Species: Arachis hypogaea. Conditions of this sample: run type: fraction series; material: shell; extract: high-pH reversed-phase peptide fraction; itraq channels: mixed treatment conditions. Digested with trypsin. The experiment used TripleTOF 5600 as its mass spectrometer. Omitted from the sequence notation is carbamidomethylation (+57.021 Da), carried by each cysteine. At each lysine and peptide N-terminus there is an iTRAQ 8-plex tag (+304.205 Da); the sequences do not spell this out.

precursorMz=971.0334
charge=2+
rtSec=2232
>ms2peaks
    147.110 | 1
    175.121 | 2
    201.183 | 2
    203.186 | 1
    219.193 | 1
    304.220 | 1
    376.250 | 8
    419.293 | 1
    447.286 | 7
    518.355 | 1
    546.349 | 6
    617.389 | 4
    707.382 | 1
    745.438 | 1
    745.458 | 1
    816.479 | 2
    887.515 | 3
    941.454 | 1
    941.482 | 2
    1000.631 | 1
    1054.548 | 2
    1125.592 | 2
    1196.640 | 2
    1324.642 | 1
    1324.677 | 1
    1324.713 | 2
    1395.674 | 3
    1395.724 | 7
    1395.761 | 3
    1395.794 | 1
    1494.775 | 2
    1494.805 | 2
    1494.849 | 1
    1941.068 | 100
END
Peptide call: AAVAQAALAYQLYQR
Confidence in the match: secure, 99%
Alternative assignments: n/a
Mods: only the fixed ones; Formula: C81[13C]7H141N24[15N]O24; Theoretical neutral mass: 1940.0786 Da; Order not fixed by the main ion series: A9-Y10, Q11-Q14
Marked peaks: b1 (376.250); b2 (447.286); y12 (1395.724); b3 (546.349); b4 (617.389); b7 (887.515); y9 (1125.592); y11 (1324.713); y10 (1196.640); b6 (816.479); y13 (1494.805); y8 (1054.548); y7 (941.482); y1 (175.121); a2 (419.293); a3 (518.355); b5 (745.458); y5 (707.382)